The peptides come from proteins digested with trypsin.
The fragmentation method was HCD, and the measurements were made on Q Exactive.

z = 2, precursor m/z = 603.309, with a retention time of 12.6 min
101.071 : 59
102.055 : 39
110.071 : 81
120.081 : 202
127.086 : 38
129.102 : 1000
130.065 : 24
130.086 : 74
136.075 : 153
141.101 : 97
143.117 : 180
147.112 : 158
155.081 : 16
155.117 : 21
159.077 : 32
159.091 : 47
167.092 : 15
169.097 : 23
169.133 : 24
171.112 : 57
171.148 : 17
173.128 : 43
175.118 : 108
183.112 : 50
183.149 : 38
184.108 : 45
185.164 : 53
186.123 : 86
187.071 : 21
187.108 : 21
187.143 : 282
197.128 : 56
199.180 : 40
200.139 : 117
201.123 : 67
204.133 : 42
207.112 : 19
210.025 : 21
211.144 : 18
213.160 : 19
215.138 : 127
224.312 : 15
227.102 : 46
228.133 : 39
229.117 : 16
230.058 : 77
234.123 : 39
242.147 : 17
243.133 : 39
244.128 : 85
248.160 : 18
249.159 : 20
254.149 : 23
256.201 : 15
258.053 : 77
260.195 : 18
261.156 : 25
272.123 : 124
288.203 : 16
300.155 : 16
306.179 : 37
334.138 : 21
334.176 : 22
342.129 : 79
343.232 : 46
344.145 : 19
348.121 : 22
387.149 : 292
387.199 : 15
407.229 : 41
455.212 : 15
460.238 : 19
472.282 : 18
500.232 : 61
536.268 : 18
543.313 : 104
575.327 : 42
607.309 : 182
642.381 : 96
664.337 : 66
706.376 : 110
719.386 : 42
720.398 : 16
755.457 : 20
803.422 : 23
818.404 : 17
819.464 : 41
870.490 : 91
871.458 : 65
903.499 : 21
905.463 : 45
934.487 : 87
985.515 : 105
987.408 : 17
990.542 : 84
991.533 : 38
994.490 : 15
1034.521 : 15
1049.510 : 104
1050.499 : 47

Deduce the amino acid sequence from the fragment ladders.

The neutral mass calculated from the precursor m/z 603.309 and charge 2+ is 1204.603 Da.

y ions, from the C-terminus, starting at water plus a proton (19.018):
y1 147.112: +128.094 = K
y2 260.195: +113.083 = L/I
y3 407.229: +147.034 = M(+15.99)
y4 536.268: +129.039 = E
y5 607.309: +71.041 = A
y6 706.376: +99.067 = V
y7 819.464: +113.088 = L/I
y8 934.487: +115.023 = D
y9 1049.510: +115.023 = D
Remainder from the last y ion to MH+: 156.10 = V with the terminal +57.02

b ladder as read from the N-terminus, with a proton (1.007) as the base:
b2 272.123: +271.116 = tentatively D + R, order unknown
b3 387.149: +115.026 = D
b4 500.232: +113.083 = L/I

Peptide match [Carbamidomethyl]-VDDLVAEM[Oxidation]LK; calc. mass 1204.601 Da. The ladders do not distinguish L from I.

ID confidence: 85%
Fragment annotation:
mz,ion
147.112,y1
260.195,y2
407.229,y3
536.268,y4
607.309,y5
706.376,y6
819.464,y7
934.487,y8
1049.510,y9
272.123,b2
387.149,b3
500.232,b4
130.086,y1-NH3
343.232,y3-CH4SO
543.313,y5-CH4SO
642.381,y6-CH4SO
755.457,y7-CH4SO
870.490,y8-CH4SO
985.515,y9-CH4SO
129.102,a1
244.128,a2
300.155,int. VAE
344.145,int. DDL
348.121,int. AEM[Oxidation]
102.055,immonium E